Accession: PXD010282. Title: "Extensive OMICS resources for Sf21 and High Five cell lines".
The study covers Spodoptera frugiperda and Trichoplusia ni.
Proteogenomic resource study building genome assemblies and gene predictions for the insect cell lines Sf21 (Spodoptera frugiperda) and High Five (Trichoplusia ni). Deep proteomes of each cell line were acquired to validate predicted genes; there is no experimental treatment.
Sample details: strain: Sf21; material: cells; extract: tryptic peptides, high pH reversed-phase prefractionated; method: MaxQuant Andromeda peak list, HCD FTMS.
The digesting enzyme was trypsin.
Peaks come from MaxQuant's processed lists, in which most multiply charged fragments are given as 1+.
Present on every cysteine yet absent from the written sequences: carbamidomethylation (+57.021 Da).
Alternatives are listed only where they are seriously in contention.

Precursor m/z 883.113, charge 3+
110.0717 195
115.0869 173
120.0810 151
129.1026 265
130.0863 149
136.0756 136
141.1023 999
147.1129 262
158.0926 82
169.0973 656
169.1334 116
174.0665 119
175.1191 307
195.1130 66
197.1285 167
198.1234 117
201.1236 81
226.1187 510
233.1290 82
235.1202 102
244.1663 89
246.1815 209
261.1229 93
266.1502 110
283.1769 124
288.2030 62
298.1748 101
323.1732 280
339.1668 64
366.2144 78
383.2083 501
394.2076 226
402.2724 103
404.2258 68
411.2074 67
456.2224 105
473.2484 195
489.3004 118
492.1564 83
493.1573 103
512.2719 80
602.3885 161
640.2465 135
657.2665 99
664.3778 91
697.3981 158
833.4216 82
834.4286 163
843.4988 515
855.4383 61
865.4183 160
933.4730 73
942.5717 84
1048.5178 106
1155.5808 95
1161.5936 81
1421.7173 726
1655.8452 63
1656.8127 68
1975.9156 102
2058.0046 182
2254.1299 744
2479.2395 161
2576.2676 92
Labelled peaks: immonium H 110.0717 | y1-18 129.1026 | y1-17 130.0863 | immonium Y 136.0756 | a2 141.1023 | y1 147.1129 | b2 169.0973 | internal PV-28 169.1334 | internal PP 195.1130 | internal PV 197.1285 | internal PQ-28 198.1234 | internal VT 201.1236 | internal PQ 226.1187 | internal PY-28 233.1290 | internal PH 235.1202 | y2 246.1815 | internal PY 261.1229 | b3 266.1502 | internal PVT 298.1748 | internal PPQ 323.1732 | a4 366.2144 | b4 394.2076 | y4 402.2724 | b5-18 473.2484 | y5 489.3004 | internal PVTVD 512.2719 | y6 602.3885 | y10 1048.5178 | y11 1161.5936 | y13 1421.7173 | y19 2058.0046 | y21 2254.1299 | y23 2479.2395
Sequence: APPQPVTVDSPHPYIDDTDISGVVK (0.99)
Chemical formula: C118H183N29O40
Calculated mass: 2646.3177 Da
Share of listed intensity explained: 65%
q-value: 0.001
Residues the ladder does not order: A1-P2, P5-V6, T7-H12, P13-Y14, D16-D19, G22-V23